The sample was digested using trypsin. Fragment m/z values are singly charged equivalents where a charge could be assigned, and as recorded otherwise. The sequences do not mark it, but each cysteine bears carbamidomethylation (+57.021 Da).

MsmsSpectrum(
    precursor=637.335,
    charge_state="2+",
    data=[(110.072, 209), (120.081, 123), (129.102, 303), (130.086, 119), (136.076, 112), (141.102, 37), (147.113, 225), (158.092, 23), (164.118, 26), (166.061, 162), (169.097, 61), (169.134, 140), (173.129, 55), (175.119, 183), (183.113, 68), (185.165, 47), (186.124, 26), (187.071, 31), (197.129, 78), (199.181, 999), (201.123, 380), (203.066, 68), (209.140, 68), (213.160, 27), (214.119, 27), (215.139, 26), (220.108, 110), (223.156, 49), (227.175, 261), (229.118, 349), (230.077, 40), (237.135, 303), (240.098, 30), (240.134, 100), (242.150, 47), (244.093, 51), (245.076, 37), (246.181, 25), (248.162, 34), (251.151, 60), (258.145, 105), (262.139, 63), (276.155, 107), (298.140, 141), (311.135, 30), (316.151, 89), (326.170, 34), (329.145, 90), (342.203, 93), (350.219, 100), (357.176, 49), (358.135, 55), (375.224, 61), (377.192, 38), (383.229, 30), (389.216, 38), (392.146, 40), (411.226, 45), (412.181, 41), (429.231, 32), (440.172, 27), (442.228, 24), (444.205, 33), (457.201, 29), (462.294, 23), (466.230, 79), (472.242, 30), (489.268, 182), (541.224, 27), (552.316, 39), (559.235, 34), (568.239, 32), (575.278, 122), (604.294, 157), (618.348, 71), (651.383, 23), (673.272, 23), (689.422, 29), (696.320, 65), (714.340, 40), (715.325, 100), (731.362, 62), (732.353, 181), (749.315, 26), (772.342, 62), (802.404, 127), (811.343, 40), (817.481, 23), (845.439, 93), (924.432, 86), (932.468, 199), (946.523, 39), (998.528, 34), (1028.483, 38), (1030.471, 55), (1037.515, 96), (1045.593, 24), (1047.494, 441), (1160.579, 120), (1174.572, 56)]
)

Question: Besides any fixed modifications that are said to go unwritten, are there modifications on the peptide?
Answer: No, none.

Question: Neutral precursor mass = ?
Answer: First m/z − 1.00728, then × 2: 1272.655 Da.

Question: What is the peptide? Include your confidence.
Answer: ILDSLQDNVEK, probability 0.99

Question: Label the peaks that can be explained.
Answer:
mz,ion
147.11,y1
276.16,y2
375.22,y3
489.27,y4
604.29,y5
732.35,y6
845.44,y7
932.47,y8
1047.49,y9
1160.58,y10
227.18,b2
342.20,b3
429.23,b4
129.10,y1-H2O
130.09,y1-NH3
258.15,y2-H2O
472.24,y4-NH3
714.34,y6-H2O
715.33,y6-NH3
1030.47,y9-NH3
411.23,b4-H2O
199.18,a2
298.14,int. LDS-H2O
316.15,int. LDS
329.15,int. DNV
357.18,int. LQD
358.14,int. QDN
457.20,int. QDNV